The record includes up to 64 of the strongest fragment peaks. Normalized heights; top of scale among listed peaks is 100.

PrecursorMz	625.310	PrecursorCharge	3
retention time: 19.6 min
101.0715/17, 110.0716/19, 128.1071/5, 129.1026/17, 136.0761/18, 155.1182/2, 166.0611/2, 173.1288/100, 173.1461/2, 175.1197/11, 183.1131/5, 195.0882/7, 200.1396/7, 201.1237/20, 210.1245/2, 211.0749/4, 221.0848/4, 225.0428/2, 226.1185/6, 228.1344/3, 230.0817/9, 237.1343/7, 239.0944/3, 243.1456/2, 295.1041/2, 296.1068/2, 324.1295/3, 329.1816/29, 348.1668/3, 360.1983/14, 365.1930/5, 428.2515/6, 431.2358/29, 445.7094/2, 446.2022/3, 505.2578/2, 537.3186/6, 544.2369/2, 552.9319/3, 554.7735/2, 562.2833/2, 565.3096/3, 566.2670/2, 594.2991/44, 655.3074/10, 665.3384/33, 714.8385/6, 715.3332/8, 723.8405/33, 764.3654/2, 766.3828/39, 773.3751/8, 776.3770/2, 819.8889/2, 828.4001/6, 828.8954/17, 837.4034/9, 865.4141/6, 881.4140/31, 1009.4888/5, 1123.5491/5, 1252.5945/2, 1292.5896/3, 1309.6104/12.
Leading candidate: SIQVHGENKDTAYAGQR
Probability correct: 99%
Formula: C78H124N26O28
Bond coverage: 14 of 16
From protein: Selenocysteine-specific elongation factor (selB, Q182I0)
Protein positions: 225-241
Neutral mass: 1872.908 Da
Order not shown by the fragments: S1-I2, G15-Q16
Peak annotations: 175.12 y1; 360.20 y3; 431.24 y4; 594.30 y5; 665.34 y6; 766.38 y7; 881.41 y8; 505.26 y9^2+; 1123.55 y10; 562.28 y10^2+; 1252.59 y11; 1309.61 y12; 655.31 y12^2+; 723.84 y13^2+; 773.38 y14^2+; 837.40 y15^2+; 201.12 b2; 329.18 b3; 428.25 b4; 565.31 b5; 865.41 b8; 554.77 b10^2+; 1292.59 y12-NH3; 714.84 y13-H2O^2+; 715.33 y13-NH3^2+; 764.37 y14-H2O^2+; 828.40 y15-H2O^2+; 828.90 y15-NH3^2+; 183.11 b2-H2O; 173.13 a2; 537.32 a5; 195.09 int. HG; 200.14 int. QV-CO; 228.13 int. QV; 237.13 int. VH; 243.15 int. NK; 324.13 int. HGE; 365.19 int. QVH; 101.07 imm Q; 110.07 imm H; 136.08 imm Y

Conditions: Biological source: Clostridioides difficile 630. Sample details: strain: 630; material: spores; extract: total spore proteins, urea 8 M. Protein digestion was performed with trypsin. Run on Q Exactive HF, fragmented with HCD.